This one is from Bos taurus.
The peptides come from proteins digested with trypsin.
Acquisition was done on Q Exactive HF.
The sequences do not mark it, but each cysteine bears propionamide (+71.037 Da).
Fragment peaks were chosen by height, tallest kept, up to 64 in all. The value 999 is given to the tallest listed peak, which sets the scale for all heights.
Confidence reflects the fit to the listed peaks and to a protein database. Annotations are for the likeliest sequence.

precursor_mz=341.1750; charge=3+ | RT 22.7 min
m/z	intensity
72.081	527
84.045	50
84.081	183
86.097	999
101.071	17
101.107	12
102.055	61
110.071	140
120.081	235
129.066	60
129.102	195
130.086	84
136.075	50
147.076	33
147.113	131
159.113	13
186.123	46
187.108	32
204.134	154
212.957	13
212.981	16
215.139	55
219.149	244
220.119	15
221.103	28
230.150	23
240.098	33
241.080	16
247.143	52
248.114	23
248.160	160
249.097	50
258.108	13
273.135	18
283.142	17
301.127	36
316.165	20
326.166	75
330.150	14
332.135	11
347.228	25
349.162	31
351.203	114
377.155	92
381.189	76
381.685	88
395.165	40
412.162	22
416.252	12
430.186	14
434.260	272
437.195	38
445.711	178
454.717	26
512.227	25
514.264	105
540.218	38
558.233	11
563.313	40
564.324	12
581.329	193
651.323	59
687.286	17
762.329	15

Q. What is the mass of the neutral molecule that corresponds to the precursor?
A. The m/z less the proton mass (1.00728), all multiplied by 3, is 1020.503 Da.

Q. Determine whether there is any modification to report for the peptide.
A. No modifications to list.

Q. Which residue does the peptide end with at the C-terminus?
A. Lysine, K.

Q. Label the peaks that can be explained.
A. 147.113 is y1, 204.134 is y2, 351.203 is y3, 514.264 is y4, 651.323 is y5, 326.166 is y5++, 454.717 is y7++, 129.102 is y1-H2O, 130.086 is y1-NH3, 186.123 is y2-H2O, 187.108 is y2-NH3, 381.685 is y6-NH3++, 445.711 is y7-H2O++, 215.139 is a2, 240.098 is internal EQ-H2O, 258.108 is internal EQ, 273.135 is internal HY-CO, 301.127 is internal HY, 377.155 is internal EQH-H2O, 395.165 is internal EQH, 558.233 is internal EQHY, 84.045 is imm(E-H2O), 84.081 is imm(K-NH3), 86.097 is imm(L/I), 101.071 is imm(Q), 101.107 is imm(K), 102.055 is imm(E), 110.071 is imm(H), 120.081 is imm(F), 136.075 is imm(Y)

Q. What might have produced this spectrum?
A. {"IEQHYFGK": "very strong, 99%"}

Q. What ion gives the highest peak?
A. m/z 86.097 is assigned as imm(L/I), that is, the immonium ion of leucine or isoleucine.